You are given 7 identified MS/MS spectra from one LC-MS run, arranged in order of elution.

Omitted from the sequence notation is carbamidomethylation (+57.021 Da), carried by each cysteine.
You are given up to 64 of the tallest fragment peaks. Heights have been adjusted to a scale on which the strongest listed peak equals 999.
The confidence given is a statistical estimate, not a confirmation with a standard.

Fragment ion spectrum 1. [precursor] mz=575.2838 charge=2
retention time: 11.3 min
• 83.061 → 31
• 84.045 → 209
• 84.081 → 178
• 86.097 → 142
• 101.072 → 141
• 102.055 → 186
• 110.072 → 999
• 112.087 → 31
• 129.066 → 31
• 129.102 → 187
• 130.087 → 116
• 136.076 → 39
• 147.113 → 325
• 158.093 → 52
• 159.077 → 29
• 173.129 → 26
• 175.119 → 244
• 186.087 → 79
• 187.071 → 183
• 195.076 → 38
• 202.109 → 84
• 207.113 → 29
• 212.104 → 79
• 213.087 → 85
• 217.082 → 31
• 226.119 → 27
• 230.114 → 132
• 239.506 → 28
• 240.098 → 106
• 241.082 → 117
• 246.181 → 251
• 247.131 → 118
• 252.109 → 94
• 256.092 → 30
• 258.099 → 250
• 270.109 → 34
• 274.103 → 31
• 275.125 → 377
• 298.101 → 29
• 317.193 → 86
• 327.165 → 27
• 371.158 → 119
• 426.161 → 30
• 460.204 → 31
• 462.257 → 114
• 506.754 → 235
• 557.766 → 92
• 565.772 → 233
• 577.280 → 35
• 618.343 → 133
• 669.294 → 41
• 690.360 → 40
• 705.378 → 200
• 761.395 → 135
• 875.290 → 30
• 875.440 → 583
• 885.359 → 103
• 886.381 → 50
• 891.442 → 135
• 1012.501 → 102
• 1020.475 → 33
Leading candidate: HHNALMEAAR (99%)
Bonds covered: 7 of 9
Residues the ladder does not order: M6-E7
Peak identities:
110.072,immonium H
875.440,y8
275.125,b2
175.119,y1
506.754,y9^2
84.045,immonium E-H2O
102.055,immonium E
86.097,immonium L/I
761.395,y7
371.158,b3-H2O
247.131,a2
1012.501,y9
252.109,int HN
317.193,y3
186.087,int NA
158.093,y1-NH3
690.360,y6
577.280,y5
460.204,b4
112.087,immonium R-NH3

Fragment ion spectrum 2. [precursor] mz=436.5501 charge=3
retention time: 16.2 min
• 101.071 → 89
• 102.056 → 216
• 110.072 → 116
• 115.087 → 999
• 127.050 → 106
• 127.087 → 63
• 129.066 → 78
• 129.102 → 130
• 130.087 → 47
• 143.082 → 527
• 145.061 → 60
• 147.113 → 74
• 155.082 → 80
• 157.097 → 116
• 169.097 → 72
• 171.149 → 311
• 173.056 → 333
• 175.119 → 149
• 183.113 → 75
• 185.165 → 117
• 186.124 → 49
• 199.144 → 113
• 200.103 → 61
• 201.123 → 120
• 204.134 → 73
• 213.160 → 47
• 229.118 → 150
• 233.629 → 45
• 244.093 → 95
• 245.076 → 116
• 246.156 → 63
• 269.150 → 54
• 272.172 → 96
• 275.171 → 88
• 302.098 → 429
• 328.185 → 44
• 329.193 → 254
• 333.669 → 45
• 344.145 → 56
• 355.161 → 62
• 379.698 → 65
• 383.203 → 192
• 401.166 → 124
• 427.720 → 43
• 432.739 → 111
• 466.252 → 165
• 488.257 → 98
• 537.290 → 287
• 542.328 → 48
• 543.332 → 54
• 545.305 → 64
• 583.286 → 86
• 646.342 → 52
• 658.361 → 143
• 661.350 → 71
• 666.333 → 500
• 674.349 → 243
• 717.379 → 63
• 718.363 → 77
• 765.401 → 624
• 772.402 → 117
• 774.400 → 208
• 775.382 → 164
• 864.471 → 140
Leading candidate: AAGDEVVEAHGPR (99%)
Bonds covered: 10 of 12
Residues the ladder does not order: D4-E5
Peak identities:
115.087,a2
765.401,y7
143.082,b2
666.333,y6
302.098,int GDE
173.056,int GD
171.149,int VV-CO
537.290,y5
329.193,y3
102.056,immonium E
383.203,y7^2
466.252,y4
229.118,int EV
175.119,y1
864.471,y8
401.166,int GDEV
201.123,int EV-CO
110.072,immonium H
245.076,int DE
199.144,int VV
432.739,y8^2
488.257,y9-H2O^2
272.172,y2
244.093,int AGD
101.071,int AG-CO
583.286,y11^2
155.082,int GP
129.066,int AG
127.087,int GP-CO
200.103,b3
145.061,int GD-CO
344.145,int DEV
269.150,y5^2
233.629,y4^2
333.669,y6^2
328.185,int EVV

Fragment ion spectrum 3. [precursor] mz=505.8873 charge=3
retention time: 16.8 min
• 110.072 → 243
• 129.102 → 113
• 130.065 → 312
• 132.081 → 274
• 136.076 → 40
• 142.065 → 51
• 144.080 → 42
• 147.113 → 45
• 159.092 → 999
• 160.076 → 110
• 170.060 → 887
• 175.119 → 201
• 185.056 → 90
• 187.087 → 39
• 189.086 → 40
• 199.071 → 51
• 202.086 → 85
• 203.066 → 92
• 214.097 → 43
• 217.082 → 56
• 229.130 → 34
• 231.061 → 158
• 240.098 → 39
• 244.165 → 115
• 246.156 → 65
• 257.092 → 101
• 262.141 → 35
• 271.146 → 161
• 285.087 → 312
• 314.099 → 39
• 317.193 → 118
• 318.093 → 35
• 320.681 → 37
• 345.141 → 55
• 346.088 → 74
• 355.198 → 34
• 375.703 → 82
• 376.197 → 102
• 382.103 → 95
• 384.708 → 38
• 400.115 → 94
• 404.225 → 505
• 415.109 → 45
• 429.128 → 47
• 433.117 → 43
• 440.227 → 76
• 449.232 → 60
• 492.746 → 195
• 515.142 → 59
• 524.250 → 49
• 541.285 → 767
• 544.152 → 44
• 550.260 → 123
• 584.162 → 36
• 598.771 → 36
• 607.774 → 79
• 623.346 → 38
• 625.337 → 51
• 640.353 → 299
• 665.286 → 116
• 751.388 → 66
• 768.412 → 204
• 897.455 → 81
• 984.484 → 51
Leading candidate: WDDDSEQVHSAAR (99%)
Bonds covered: 12 of 12
Residues the ladder does not order: none
Peak identities:
159.092,immonium W
541.285,y5
404.225,y4
640.353,y6
110.072,immonium H
768.412,y7
175.119,y1
492.746,y9^2
271.146,y5^2
231.061,int DD
550.260,y10^2
317.193,y3
665.286,y12^2
376.197,y7-NH3^2
203.066,int DS
185.056,int DS-H2O
375.703,y7-H2O^2
897.455,y8
607.774,y11^2
440.227,y8-H2O^2
346.088,int DDD
751.388,y7-NH3
246.156,y2
449.232,y8^2
217.082,int SE
345.141,int SEQ
984.484,y9
199.071,int SE-H2O
433.117,int DDDS
189.086,int SE-CO
384.708,y7^2
320.681,y6^2
598.771,y11-H2O^2
318.093,int DDS
262.141,y5-H2O^2
229.130,y2-NH3

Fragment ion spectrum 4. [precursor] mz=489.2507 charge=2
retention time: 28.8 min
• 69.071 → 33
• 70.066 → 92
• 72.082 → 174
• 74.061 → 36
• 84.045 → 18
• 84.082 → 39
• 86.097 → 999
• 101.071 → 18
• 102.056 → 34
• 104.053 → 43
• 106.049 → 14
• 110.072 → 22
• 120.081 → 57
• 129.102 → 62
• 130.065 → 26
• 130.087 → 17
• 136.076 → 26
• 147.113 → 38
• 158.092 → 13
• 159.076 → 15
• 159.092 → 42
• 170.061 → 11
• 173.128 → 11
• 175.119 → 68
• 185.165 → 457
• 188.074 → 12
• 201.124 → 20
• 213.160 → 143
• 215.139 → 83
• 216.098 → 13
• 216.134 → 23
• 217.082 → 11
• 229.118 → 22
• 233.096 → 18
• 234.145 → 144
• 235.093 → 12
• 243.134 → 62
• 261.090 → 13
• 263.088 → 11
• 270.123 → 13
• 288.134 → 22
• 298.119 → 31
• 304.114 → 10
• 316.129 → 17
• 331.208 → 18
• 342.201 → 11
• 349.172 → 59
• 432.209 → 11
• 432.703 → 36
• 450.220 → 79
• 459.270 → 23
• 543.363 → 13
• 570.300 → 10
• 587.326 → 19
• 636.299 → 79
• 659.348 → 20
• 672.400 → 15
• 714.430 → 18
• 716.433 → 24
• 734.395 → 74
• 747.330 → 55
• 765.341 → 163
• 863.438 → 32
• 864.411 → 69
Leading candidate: IVEWTDSK (99%)
Bonds covered: 7 of 7
Residues the ladder does not order: none
Peak identities:
86.097,immonium L/I
185.165,a2
72.082,immonium V
765.341,y6
234.145,y2
213.160,b2
450.220,y4
636.299,y5
864.411,y7
129.102,y1-H2O
349.172,y3
747.330,y6-H2O
159.092,immonium W
84.082,immonium K-NH3
147.113,y1
74.061,immonium T
102.056,immonium E
298.119,int EW-H2O
216.134,y2-H2O
229.118,int VE
288.134,int WT
201.124,int VE-CO
84.045,immonium E-H2O
130.087,y1-NH3
316.129,int EW
270.123,int WT-H2O
342.201,b3
217.082,int TD
432.209,y4-H2O
304.114,int TDS

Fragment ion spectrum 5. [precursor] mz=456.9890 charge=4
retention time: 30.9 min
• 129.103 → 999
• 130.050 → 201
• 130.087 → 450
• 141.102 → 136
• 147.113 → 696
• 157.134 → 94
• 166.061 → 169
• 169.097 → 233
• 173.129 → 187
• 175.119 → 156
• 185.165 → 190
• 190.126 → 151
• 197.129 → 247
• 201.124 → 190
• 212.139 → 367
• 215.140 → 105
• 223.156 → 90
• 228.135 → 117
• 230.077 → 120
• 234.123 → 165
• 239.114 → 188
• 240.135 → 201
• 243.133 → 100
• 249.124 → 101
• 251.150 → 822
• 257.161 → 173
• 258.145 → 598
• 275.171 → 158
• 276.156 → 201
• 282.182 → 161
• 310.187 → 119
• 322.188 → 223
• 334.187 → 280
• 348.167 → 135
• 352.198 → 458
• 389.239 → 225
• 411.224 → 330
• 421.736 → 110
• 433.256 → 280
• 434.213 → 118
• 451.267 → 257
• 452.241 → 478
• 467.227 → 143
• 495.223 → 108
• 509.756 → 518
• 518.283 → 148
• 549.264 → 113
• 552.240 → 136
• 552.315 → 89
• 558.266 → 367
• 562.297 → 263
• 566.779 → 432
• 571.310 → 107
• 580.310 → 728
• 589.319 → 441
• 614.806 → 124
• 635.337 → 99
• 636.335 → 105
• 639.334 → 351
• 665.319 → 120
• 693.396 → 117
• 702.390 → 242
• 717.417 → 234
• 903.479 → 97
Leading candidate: IHTVELNDGEKAELEK (99%)
Bonds covered: 13 of 15
Residues the ladder does not order: I1-H2, G9-E10
Peak identities:
129.103,y1-H2O
251.150,b2
580.310,b5
147.113,y1
258.145,y2-H2O
509.756,y9^2
452.241,y8^2
352.198,b3
130.087,y1-NH3
589.319,y5
566.779,y10^2
558.266,y10-NH3^2
334.187,b3-H2O
433.256,b4-H2O
562.297,b5-H2O
451.267,b4
717.417,y6
389.239,y3
276.156,y2
201.124,int TV
239.114,int HT
173.129,int TV-CO
518.283,y4
467.227,int HTVE
614.806,y11-NH3^2
230.077,int ND
693.396,b6
228.135,int LN
571.310,y5-H2O
215.140,int EL-CO
243.133,int EL
903.479,y8
223.156,a2
552.315,a5

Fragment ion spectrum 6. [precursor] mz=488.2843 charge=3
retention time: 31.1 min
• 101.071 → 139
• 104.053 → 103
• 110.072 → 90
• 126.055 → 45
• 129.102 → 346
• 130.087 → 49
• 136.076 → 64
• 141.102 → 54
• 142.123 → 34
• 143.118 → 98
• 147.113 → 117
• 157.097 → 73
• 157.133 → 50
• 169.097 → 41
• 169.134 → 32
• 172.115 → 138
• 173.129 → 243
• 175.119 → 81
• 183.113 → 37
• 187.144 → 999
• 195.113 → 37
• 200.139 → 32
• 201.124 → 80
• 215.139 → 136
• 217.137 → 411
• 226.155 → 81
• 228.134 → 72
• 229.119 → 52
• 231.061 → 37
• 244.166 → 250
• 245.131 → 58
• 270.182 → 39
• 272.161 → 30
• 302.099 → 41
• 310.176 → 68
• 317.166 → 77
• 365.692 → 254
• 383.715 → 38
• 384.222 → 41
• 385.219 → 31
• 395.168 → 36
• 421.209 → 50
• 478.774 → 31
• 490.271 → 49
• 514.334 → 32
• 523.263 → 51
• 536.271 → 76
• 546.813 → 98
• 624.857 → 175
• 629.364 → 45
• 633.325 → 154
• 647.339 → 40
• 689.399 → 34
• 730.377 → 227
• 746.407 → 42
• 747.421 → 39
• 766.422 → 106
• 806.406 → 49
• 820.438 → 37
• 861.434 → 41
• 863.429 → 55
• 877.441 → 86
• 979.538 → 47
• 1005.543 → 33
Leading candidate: TLGVLNVHDAAKPK (99%)
Bonds covered: 9 of 13
Residues the ladder does not order: T1-L2, N6-V7, A10-K12
Peak identities:
187.144,a2
129.102,y1-H2O
244.166,y2
624.857,y12^2
215.139,b2
147.113,y1
766.422,y7
546.813,y10^2
110.072,immonium H
226.155,y2-H2O
130.087,y1-NH3
490.271,y9^2
979.538,y9
629.364,y6
384.222,int GVLN
270.182,int LGV
383.715,y7^2
395.168,int HDAA
514.334,y5
272.161,b3

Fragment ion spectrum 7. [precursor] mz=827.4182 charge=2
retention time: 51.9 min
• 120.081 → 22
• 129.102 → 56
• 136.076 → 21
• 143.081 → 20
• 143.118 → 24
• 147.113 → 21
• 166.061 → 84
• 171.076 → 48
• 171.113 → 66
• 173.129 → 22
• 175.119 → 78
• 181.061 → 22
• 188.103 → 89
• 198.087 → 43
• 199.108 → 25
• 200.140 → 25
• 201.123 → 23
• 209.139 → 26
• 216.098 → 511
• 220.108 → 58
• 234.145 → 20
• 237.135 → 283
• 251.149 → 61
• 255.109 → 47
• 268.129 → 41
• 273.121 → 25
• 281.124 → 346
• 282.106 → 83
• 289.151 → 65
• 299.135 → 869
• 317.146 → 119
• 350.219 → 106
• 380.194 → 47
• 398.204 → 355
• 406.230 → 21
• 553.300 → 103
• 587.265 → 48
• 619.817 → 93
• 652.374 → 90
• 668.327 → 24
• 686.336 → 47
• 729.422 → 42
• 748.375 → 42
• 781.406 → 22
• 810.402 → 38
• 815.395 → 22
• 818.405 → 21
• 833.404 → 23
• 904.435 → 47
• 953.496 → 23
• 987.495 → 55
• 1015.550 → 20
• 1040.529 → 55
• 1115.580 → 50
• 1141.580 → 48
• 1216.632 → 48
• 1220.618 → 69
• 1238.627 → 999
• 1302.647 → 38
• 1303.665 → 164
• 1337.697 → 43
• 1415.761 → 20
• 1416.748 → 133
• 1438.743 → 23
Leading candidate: NTTVPTSATEVFATSK (99%)
Bonds covered: 11 of 15
Residues the ladder does not order: N1-T2, A8-T9, E10-V11, A13-T14
Peak identities:
1238.627,y12
299.135,b3-H2O
216.098,b2
398.204,b4-H2O
317.146,b3
553.300,y5
619.817,y12^2
188.103,a2
1220.618,y12-H2O
171.113,int PT-CO
289.151,a3
129.102,y1-H2O
1040.529,y10
587.265,int PTSATE
1141.580,y11
1337.697,y13
198.087,b2-H2O
199.108,int PT
953.496,y9
1438.743,y14
201.123,int TV
120.081,immonium F
173.129,int TV-CO
781.406,y7
406.230,y4
147.113,y1
234.145,y2

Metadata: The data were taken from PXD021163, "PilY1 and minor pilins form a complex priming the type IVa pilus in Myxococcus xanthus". Organism(s): Myxococcus xanthus DK 1622. Protease: trypsin. Note that the instrument was Q Exactive.